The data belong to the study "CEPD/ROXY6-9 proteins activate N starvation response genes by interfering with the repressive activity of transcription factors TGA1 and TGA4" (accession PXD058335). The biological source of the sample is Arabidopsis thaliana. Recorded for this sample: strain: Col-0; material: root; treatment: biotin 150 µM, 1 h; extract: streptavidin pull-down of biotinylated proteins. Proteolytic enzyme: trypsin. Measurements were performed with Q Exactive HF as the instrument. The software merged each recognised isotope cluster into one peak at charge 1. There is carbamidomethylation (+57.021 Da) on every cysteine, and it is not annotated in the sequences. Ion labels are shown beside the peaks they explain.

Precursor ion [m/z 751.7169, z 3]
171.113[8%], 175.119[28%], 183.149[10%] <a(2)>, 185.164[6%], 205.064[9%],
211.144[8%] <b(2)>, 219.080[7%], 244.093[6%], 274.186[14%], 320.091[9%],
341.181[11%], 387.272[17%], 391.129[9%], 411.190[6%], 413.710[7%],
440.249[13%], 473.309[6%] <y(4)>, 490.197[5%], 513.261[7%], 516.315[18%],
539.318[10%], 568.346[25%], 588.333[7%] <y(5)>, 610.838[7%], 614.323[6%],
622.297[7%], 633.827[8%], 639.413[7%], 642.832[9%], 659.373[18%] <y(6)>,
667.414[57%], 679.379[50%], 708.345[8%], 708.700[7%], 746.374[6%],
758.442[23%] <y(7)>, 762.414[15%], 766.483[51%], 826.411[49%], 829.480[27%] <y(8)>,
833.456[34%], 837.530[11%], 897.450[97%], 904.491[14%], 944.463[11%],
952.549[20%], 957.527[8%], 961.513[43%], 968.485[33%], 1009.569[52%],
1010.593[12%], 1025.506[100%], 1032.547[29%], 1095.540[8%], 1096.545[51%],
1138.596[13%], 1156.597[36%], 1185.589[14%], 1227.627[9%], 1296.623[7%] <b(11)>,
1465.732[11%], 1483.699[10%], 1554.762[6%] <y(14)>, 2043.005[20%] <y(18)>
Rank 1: LPSSWKPDEQQQAVADNLVK [probable]
Formula: C99H157N27O33
Calculated mass: 2252.1437 Da
Intensity explained: 10%
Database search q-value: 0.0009
Measured neutral mass: 2252.129 Da